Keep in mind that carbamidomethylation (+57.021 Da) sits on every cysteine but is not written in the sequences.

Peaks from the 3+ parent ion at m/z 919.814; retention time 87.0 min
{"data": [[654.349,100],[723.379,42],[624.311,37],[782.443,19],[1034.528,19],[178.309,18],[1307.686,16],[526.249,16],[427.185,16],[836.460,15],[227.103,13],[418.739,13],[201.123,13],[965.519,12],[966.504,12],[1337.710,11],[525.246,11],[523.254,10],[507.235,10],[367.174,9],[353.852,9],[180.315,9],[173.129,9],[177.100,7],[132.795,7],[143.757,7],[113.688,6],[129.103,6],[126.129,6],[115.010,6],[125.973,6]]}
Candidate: AAHSSAVVLESIGDIPEAEVKPPDNVL (confidence 0.90)
Molecular formula: C121H197N31O42 | Calculated monoisotopic mass: 2756.4232 Da | Share of listed intensity explained: 77% | Cleavages seen: 9 of 26 | Termini: one end was not made by the enzyme | Residues whose order the peaks leave open: A1-S4, S5-A6, S11-I15, P16-V20, P22-L27
Fragment annotation: 654.349 -> y6, 723.379 -> b8, 624.311 -> b7, 782.443 -> y7, 1034.528 -> b11-H2O, 1307.686 -> y12, 526.249 -> int. PEAEV, 427.185 -> int. PEAE, 836.460 -> b9, 227.103 -> int. PE, 418.739 -> b9²⁺, 201.123 -> int. SI, 965.519 -> b10, 525.246 -> b6, 523.254 -> int. PPDNV, 507.235 -> b6-H2O, 367.174 -> b4, 173.129 -> int. SI-CO

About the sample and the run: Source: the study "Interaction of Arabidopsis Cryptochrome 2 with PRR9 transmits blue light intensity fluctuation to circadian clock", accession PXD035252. Organism(s): Arabidopsis thaliana. The sample: genotype: PRR9:PRR9-GFP transgenic; material: seedlings; treatment: blue light 40 µmol m-2 s-1; time: 5 h blue light from ZT0 (ZT5); medium: MS medium with 3% sucrose; extract: GFP-Trap immunoprecipitation of PRR9-GFP, on-bead trypsin digest. The digestion used trypsin. Data were collected with HCD fragmentation on Orbitrap Fusion Lumos.